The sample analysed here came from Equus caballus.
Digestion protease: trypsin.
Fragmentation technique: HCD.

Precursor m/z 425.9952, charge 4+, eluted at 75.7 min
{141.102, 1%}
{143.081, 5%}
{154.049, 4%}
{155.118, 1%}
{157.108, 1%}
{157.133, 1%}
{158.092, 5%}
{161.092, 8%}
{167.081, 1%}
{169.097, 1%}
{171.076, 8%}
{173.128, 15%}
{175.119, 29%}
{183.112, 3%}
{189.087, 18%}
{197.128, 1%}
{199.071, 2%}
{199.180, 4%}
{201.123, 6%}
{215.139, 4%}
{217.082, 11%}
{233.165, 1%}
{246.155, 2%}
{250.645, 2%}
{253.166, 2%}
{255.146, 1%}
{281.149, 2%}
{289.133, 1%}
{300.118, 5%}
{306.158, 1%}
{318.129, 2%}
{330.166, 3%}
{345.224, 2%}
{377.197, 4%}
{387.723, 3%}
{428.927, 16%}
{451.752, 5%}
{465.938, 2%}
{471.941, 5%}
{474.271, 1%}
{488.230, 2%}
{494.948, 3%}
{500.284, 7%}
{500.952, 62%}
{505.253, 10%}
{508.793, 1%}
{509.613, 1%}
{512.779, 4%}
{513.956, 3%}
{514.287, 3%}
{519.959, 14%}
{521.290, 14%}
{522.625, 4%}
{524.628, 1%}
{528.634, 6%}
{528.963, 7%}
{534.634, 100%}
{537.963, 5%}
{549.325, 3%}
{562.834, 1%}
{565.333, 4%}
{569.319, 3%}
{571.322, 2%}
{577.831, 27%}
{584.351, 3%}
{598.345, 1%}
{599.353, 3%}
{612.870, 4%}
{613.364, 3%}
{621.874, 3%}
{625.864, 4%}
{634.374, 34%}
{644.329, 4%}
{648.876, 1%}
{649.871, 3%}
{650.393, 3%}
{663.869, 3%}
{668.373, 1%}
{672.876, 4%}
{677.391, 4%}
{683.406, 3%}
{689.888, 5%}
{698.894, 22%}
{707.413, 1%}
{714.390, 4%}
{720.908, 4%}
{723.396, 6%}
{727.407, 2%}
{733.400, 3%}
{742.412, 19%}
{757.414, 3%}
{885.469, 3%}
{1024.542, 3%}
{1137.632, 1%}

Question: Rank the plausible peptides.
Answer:
- VTSELLRQLRQAMR - near certain

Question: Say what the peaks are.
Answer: y(13)+++ 534.634, y(12)+++ 500.952, y(10)-NH3++ 634.374, y(1) 175.119, y(9)-NH3++ 577.831, y(11)-NH3++ 698.894, y(12)-NH3++ 742.412, int(TS) 189.087, y(10)+++ 428.927, a(2) 173.128, y(8)-NH3++ 521.290, int(SE) 217.082, y(4) 505.253, int(TS-CO) 161.092, int(TS-H2O) 171.076, b(2) 201.123, y(11)+++ 471.941, b(12)-NH3++ 689.888, y(1)-NH3 158.092, y(7)++ 451.752, int(TSE-H2O) 300.118, y(3) 377.197, y(5)-NH3 644.329, y(6)++ 387.723, y(6)-NH3 757.414, y(7)-NH3 885.469, int(SEL) 330.166, b(2)-H2O 183.112, int(TSE) 318.129, y(4)-NH3 488.230, int(SE-H2O) 199.071, b(12)+++ 465.938, y(2) 306.158, y(11)++ 707.413, y(1)-H2O 157.108, y(2)-NH3 289.133